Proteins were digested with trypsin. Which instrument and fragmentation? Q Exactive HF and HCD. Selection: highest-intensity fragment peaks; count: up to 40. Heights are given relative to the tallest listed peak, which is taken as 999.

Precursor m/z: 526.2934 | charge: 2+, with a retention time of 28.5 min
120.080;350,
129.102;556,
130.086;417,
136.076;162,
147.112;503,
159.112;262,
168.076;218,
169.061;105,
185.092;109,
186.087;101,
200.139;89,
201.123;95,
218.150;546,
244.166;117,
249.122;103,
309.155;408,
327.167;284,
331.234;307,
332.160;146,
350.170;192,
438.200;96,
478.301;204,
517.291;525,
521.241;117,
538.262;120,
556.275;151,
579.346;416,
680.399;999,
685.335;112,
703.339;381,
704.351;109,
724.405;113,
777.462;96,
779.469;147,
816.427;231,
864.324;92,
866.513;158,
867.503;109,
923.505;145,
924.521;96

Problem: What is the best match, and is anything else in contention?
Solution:
- QGSVTTFLAK | 0.99

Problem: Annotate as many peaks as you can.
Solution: y1 = 147.112; y2 = 218.150; y3 = 331.234; y4 = 478.301; y5 = 579.346; y6 = 680.399; y7 = 779.469; y9 = 923.505; b2 = 186.087; y1-H2O = 129.102; y1-NH3 = 130.086; y2-H2O = 200.139; y2-NH3 = 201.123; b2-H2O = 168.076; b2-NH3 = 169.061; b6-H2O = 556.275; b7-H2O = 703.339; b8-H2O = 816.427; parent-H2O^2+ = 517.291; int(TF) = 249.122; int(TTF-H2O) = 332.160; int(TTF) = 350.170; F immonium = 120.080

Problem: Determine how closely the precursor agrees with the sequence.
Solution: By calculation the m/z is 526.2928, which means an error of +1.2 ppm.

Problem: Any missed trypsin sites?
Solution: Missed cleavages: none.

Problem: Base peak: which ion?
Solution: m/z 680.399, ion y6, the last 6 residues (TTFLAK), charge 1+.